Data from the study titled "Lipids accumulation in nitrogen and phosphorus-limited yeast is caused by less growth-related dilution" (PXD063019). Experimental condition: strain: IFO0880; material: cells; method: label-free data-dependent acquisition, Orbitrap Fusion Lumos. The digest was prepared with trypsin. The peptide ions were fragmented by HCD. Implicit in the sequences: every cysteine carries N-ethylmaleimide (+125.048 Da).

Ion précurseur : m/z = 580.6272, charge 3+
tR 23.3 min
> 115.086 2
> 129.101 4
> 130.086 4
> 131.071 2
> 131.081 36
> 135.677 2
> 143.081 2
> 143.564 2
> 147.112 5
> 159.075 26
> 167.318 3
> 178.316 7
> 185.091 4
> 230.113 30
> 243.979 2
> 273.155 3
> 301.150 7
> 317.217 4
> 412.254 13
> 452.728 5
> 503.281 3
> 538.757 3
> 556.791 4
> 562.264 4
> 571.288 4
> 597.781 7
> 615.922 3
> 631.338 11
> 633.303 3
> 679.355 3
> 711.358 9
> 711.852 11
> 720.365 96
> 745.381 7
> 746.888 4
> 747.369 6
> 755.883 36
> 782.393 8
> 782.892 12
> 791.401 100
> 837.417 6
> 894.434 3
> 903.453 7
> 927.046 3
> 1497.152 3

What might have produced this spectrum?
SAAAPRPAN[Deamidated]GTNGAADAVK
Est. probability: 0.95

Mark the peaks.
791.401 y_17++
720.365 y_15++
131.081 a_2
755.883 y_16++
230.113 b_3
159.075 b_2
782.892 y_17-NH3++
631.338 y_7
711.852 y_15-NH3++
711.358 y_15-H2O++
782.393 y_17-H2O++
301.150 b_4
745.381 y_8
903.453 y_10
837.417 b_9
747.369 y_16-NH3++
147.112 y_1
317.217 y_3
130.086 y_1-NH3
129.101 y_1-H2O
894.434 b_10
503.281 y_5
273.155 a_4
115.086 internal AA-CO
143.081 internal AA

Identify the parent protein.
SART-1 protein (FGENESH: predicted gene_16.133, A0A0K3CVB0, Rhodotorula toruloides), residues 405 to 423.